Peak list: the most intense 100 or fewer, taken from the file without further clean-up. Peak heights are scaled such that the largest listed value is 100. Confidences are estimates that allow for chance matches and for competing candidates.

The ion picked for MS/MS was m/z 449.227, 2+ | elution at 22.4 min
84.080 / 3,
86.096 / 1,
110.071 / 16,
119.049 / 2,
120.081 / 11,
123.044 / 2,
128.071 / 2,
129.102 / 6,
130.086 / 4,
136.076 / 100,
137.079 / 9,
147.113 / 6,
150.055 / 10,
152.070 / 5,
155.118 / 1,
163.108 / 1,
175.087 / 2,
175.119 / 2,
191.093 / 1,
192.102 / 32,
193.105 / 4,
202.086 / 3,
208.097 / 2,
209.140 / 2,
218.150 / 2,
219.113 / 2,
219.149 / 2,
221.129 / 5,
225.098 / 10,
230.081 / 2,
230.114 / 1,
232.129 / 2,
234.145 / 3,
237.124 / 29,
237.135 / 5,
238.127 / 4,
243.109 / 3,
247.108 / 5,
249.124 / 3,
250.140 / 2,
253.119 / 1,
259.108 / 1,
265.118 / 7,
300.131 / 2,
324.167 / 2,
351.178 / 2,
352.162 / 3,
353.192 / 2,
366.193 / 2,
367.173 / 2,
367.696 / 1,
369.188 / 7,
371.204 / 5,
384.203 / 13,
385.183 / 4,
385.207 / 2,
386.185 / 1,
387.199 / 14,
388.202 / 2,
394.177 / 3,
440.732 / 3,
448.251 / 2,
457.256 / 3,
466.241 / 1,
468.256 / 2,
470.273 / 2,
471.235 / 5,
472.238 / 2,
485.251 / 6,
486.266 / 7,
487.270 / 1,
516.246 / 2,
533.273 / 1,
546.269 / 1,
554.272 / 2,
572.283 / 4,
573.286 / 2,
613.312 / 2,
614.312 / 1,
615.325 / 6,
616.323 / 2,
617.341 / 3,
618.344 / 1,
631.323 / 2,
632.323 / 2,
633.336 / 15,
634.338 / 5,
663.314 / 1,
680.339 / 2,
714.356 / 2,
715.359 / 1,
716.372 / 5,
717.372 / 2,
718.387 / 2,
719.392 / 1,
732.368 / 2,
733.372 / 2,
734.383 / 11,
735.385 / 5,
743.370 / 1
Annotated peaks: immonium K-NH3 at 84.08, immonium H at 110.07, immonium F at 120.08, y1-H2O+ at 129.10, y1-NH3+ at 130.09, immonium Y at 136.08, immonium Y 13C at 137.08, y1+ at 147.11, TF-CO internal at 221.13, y2+ at 234.15, a2+ at 237.12, a2+ 13C at 238.13, b2-H2O+ at 247.11, TF internal at 249.12, b2+ at 265.12, b6-H2O++ at 367.17, y6++ at 367.70, y3-H2O+ at 369.19, y3+ at 387.20, y3+ 13C at 388.20, b3-H2O+ at 394.18, y4-H2O+ at 468.26, y4+ at 486.27, y4+ 13C at 487.27, y5-H2O+ at 615.33, y5-H2O+ 13C at 616.32, y5+ at 633.34, y5+ 13C at 634.34, y6-H2O+ at 716.37, y6-H2O+ 13C at 717.37, y6+ at 734.38, y6+ 13C at 735.39
Shortlist:
- YTFVH(ox)SK - possible

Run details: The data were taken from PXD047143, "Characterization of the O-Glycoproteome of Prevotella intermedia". The specimen is from Prevotella intermedia ATCC 25611 = DSM 20706. Conditions of this sample: strain: ATCC 25611. The proteins underwent trypsin digestion. The mass spectrometer was Orbitrap Fusion Lumos.